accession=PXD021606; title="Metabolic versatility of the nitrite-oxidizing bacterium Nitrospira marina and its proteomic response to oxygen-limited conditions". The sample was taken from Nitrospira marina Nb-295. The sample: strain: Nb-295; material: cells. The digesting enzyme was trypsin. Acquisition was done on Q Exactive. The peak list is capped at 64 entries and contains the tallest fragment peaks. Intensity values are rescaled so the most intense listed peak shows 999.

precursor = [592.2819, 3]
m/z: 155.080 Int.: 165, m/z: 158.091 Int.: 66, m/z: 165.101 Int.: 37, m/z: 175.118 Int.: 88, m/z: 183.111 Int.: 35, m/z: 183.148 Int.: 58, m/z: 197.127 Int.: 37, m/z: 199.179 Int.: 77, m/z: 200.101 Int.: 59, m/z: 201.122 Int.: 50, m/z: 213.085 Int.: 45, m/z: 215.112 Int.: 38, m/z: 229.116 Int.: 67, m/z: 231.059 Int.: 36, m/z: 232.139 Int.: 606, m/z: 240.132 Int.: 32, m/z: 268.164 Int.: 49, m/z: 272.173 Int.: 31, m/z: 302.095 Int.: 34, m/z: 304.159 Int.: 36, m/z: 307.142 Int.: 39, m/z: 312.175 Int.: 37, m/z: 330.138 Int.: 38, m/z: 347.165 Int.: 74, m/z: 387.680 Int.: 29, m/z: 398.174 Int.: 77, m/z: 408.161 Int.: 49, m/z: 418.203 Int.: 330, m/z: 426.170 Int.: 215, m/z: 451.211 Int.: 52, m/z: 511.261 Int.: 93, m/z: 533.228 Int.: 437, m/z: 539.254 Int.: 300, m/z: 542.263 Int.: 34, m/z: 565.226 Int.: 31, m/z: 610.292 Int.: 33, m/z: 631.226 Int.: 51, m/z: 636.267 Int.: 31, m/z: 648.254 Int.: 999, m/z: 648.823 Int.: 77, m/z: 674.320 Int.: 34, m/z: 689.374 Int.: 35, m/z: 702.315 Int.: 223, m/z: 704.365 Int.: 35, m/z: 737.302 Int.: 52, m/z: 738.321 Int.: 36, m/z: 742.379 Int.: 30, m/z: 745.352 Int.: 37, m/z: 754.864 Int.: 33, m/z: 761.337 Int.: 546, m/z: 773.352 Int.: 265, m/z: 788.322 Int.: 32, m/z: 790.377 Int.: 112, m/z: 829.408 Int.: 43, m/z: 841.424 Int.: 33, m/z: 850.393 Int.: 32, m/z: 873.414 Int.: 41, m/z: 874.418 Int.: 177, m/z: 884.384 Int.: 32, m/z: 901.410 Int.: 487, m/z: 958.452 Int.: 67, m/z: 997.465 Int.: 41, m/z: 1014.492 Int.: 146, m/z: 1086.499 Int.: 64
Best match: none found
Measured neutral mass: 1773.824 Da